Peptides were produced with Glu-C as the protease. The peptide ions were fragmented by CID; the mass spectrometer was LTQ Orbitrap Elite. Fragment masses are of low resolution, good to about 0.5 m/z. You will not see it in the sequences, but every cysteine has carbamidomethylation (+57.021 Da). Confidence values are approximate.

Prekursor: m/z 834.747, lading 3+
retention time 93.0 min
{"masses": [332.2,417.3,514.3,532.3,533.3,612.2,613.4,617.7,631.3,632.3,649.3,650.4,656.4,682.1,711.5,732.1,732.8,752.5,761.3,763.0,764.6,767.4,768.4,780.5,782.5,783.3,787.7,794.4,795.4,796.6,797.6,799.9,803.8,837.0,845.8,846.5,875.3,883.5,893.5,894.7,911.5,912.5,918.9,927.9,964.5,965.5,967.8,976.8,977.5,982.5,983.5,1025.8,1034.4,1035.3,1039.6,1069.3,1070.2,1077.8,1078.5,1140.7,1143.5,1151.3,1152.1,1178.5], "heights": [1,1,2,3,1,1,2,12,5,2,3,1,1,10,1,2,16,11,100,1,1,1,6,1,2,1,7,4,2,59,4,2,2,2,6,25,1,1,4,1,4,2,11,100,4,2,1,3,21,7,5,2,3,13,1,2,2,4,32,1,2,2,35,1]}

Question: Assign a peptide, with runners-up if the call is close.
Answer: SLFSDVYVAGTEPAYARGRNSLE
Estimated confidence: 0.99

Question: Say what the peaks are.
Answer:
617.7 y11++
682.1 y12++
732.8 y13++
761.3 y14++
796.6 y15++
845.8 y16++
927.9 y17++
977.5 y18++
1034.4 y19++
649.3 b6
911.5 b8
982.5 b9
532.3 b5-H2O
631.3 b6-H2O
794.4 b7-H2O
893.5 b8-H2O
964.5 b9-H2O
918.9 y17-H2O++ or y17-NH3++
533.3 b5-H2O 13C
632.3 b6-H2O 13C
650.4 b6 13C
795.4 b7-H2O 13C
894.7 b8-H2O 13C
912.5 b8 13C
965.5 b9-H2O 13C
983.5 b9 13C

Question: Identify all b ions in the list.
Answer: b6, b8 and b9.

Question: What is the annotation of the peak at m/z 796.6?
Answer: m/z: 796.6 | Ion: y15++ | Description: the last 15 residues (AGTEPAYARGRNSLE), charge 2+

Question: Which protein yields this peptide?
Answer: Pyruvate dehydrogenase E1 component subunit alpha, mitochondrial (pda1, Q10489), residues 382 to 404.

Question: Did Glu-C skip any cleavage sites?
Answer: No site was missed.